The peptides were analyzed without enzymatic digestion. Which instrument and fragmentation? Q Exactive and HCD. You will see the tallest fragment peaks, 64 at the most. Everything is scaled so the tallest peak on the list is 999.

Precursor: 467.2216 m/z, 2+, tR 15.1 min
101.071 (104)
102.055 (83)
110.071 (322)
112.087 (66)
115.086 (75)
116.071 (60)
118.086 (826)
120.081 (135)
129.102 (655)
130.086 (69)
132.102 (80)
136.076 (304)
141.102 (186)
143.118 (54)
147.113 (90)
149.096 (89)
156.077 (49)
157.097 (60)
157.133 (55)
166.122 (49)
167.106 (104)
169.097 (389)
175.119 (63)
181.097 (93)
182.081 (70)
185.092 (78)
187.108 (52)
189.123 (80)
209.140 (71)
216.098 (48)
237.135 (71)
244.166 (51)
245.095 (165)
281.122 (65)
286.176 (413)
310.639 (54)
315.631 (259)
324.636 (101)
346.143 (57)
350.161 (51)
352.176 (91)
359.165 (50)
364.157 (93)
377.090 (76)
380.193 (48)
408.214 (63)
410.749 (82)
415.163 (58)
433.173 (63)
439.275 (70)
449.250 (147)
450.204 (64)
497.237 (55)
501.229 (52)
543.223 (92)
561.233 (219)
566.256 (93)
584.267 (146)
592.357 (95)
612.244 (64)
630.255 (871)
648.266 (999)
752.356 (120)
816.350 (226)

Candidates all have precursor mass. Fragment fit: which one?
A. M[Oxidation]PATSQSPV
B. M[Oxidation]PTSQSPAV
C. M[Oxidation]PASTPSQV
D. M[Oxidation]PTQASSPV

Which one? B, M[Oxidation]PTSQSPAV. The matched b and y ions number 3 for A, 9 for B, 3 for C and 4 for D.

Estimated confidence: 99%
Assignments: y1 at 118.086, y2 at 189.123, y3 at 286.176, b2 at 245.095, b3 at 346.143, b4 at 433.173, b5 at 561.233, b6 at 648.266, b8 at 816.350, b2-CH4SO at 181.097, b4-H2O at 415.163, b5-CH4SO at 497.237, b5-H2O at 543.223, b6-CH4SO at 584.267, b6-H2O at 630.255, b8-CH4SO at 752.356, internal PA-CO at 141.102, internal SP-CO at 157.097, internal PA at 169.097, internal SP at 185.092, internal SQ at 216.098, internal PTSQS at 501.229, Q immonium at 101.071